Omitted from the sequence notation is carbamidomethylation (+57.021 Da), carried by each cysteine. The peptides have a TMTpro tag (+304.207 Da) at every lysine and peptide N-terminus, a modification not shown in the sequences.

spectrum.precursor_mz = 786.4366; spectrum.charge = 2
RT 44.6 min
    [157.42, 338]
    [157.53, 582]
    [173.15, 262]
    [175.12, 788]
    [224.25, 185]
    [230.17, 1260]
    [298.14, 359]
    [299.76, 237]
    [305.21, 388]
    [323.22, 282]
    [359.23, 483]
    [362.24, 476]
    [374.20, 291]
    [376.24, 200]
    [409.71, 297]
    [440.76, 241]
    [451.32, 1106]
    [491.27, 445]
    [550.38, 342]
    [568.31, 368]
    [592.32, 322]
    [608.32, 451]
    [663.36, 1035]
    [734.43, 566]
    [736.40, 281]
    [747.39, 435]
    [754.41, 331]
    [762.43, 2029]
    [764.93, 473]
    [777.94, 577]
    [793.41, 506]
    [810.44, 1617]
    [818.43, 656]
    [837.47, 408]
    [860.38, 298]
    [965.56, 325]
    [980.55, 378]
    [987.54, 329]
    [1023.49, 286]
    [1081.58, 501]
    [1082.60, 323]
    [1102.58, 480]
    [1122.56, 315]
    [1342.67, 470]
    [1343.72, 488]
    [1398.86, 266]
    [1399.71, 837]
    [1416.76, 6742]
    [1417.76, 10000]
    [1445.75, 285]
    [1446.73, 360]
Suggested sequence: GETAVPGAPEALR (prob. 99%)
Calculated mass: 1570.8640 Da
Precursor mass error: -3.4 ppm
Explained intensity: 27%
Bond coverage: 8 of 12
From protein: Glycerol-3-phosphate phosphatase (PGP, A6NDG6)
Species: Homo sapiens
Annotation:
762.43	b(5)
810.44	y(8)
663.36	b(4)
175.12	y(1)
777.94	p-NH3++
734.43	a(5)
793.41	y(8)-NH3
1081.58	y(11)
359.23	y(3)
362.24	b(1)
491.27	b(2)
305.21	cleaved tag
980.55	y(10)
568.31	y(5)-NH3
298.14	internal APE
987.54	b(8)
592.32	b(3)

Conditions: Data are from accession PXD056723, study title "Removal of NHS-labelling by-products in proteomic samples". Organisms in this study: Homo sapiens and Bos taurus. The study develops a post-labelling treatment to reverse over-labelling of serine, threonine and tyrosine residues by NHS-ester isobaric (TMT) reagents, aiming to improve identification and quantitation. A BSA/casein digest was treated with methanol, ammonium hydroxide, hydroxylamine or methylamine, and TMTpro-labelled Expi293 human cell peptides were quenched with Tris, hydroxylamine or methylamine, then pooled and phospho-enriched to test compatibility with phosphopeptides. Experimental condition: strain: Expi293; material: cell line tryptic peptides; treatment: Tris quench. Peptides were generated by digestion with trypsin. Mass spectrometer Orbitrap Ascend, fragmentation HCD.